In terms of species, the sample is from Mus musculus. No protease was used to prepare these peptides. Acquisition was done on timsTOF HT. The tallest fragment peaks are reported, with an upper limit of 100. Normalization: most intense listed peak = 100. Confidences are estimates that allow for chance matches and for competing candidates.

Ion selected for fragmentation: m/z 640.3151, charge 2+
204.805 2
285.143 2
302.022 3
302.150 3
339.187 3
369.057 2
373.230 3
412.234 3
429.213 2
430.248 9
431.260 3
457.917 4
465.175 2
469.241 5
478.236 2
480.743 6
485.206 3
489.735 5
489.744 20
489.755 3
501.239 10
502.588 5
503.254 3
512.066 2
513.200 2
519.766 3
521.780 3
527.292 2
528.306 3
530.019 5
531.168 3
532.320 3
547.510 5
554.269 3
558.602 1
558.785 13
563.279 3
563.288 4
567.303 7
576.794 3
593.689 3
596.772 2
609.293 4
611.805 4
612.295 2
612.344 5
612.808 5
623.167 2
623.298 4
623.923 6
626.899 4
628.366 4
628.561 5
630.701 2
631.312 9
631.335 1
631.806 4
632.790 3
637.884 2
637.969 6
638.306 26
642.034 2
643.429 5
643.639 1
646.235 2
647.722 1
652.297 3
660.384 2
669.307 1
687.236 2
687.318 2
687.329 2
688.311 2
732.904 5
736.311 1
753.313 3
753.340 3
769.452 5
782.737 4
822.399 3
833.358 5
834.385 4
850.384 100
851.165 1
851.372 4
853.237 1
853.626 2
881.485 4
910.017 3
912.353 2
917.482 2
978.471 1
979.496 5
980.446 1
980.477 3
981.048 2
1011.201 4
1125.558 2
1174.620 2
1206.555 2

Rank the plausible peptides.
GPFKPDHYRY
How sure: high, 99%

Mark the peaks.
| m/z | ion |
|---|---|
| 850.384 | y6 |
| 638.306 | y4 |
| 489.744 | y7²⁺ |
| 501.239 | y3 |
| 631.312 | parent-H2O²⁺ |
| 430.248 | b4 |
| 480.743 | y7-H2O²⁺ |
| 833.358 | y6-NH3 |
| 611.805 | y9²⁺ |
| 631.806 | parent-NH3²⁺ |
| 412.234 | b4-H2O |
| 563.279 | y8²⁺ |
| 554.269 | y8-H2O²⁺ |
| 753.340 | y5 |
| 302.150 | b3 |
| 527.292 | b5 |
| 1125.558 | y8 |
| 736.311 | y5-NH3 |
| 978.471 | y7 |
| 669.307 | internal PDHYR |

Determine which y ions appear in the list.
y3, y4, y5, y6, y7, y8 and y9.

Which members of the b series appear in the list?
b3, b4 and b5.

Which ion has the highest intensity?
The ion at m/z 850.384 is y6, corresponding to the last 6 residues (PDHYRY), charge 1+.

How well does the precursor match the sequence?
The theoretical value, m/z 640.3146, yields a relative error of +0.9 ppm.